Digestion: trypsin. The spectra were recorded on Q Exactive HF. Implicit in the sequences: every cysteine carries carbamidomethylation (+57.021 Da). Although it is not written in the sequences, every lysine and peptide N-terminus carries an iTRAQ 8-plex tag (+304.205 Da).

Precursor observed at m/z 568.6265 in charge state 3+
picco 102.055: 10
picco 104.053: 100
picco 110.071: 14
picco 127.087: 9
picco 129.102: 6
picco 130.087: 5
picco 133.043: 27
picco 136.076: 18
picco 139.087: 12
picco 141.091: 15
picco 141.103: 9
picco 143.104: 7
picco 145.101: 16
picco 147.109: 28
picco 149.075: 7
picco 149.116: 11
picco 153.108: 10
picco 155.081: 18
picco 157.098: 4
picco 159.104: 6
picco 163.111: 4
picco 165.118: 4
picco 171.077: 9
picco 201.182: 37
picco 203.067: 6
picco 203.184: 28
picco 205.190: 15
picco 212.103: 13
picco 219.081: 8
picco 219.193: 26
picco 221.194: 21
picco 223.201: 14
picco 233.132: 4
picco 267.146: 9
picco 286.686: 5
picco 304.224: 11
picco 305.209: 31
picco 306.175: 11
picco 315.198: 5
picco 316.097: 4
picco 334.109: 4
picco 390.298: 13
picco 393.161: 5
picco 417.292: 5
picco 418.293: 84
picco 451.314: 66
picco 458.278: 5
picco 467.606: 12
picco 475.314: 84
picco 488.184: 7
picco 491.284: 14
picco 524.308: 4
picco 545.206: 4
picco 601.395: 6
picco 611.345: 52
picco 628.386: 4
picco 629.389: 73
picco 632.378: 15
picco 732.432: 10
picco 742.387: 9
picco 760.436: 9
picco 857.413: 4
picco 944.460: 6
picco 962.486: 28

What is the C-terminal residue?
The residue is lysine (K).

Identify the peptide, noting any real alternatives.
{"LGPGMSDMCK": 0.99}

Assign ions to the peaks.
104.053 (imm M) | 475.314 (b2) | 418.293 (b1) | 629.389 (b4) | 451.314 (y1) | 611.345 (y2) | 305.209 (intact tag) | 962.486 (b7) | 133.043 (imm C(cam)) | 155.081 (internal GP) | 212.103 (internal GPG) | 390.298 (a1) | 306.175 (y2++) | 732.432 (a5) | 760.436 (b5) | 742.387 (y3) | 127.087 (internal GP-CO) | 219.081 (internal MS) | 944.460 (y5) | 203.067 (internal SD) | 601.395 (a4) | 857.413 (y4)

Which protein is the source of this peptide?
Prosaposin (A0A8C2R3D0), residues 362 to 371; it is shared, with other genes numbering 4.

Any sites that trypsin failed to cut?
No site was missed.